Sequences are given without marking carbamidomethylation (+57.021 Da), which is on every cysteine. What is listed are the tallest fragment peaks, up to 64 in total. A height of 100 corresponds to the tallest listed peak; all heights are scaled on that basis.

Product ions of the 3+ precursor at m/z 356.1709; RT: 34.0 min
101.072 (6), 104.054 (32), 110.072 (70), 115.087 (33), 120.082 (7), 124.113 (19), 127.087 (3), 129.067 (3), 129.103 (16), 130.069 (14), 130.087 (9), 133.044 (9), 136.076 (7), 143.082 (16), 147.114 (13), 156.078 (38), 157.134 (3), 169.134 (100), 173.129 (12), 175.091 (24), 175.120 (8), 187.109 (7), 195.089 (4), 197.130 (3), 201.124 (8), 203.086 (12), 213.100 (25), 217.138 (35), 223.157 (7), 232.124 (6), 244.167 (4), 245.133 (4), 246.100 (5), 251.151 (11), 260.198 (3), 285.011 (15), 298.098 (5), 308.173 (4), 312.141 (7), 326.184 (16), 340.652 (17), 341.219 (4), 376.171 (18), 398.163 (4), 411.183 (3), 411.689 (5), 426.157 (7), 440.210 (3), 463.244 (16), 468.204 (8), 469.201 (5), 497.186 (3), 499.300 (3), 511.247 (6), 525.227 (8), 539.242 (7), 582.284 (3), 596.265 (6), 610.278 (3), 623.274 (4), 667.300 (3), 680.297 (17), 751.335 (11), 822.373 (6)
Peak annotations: [(110.072, "imm H"), (156.078, "y1"), (217.138, "a2"), (115.087, "int(AA-CO)"), (104.054, "imm M"), (213.100, "y2"), (175.091, "int(MA-CO)"), (376.171, "y7++"), (680.297, "y6"), (340.652, "y6++"), (143.082, "int(AA)"), (326.184, "y3"), (463.244, "y4"), (203.086, "int(MA)"), (251.151, "int(HL)"), (751.335, "y7"), (133.044, "imm C(cam)"), (468.204, "int(GCHL)"), (312.141, "y5++"), (426.157, "int(AGCH)"), (223.157, "int(HL-CO)"), (101.072, "int(AG-CO)"), (232.124, "y4++"), (822.373, "y8"), (411.689, "y8++"), (298.098, "int(CH)"), (623.274, "y5"), (195.089, "y2-H2O"), (308.173, "y3-H2O"), (245.133, "b2"), (411.183, "int(CHL)"), (129.067, "int(AG)")]
Possible peptides:
* LMAAGCHLGH | near certain
PTMs: only the fixed ones; Chemical formula: C44H71N15O12S2; Theoretical neutral mass: 1065.4848 Da; Source protein: Mitochondrial 37S ribosomal protein MRP4 (CAALFM_C603730CA, A0A1D8PQ89); Stretches of unproven order: L1-M2

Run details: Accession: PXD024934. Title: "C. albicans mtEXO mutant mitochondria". This one is from Candida albicans. Sample conditions: material: isolated mitochondria; extract: FASP trypsin digest. Cleavage enzyme: trypsin. The measurements used LTQ Orbitrap Elite as the mass spectrometer and HCD for fragmentation.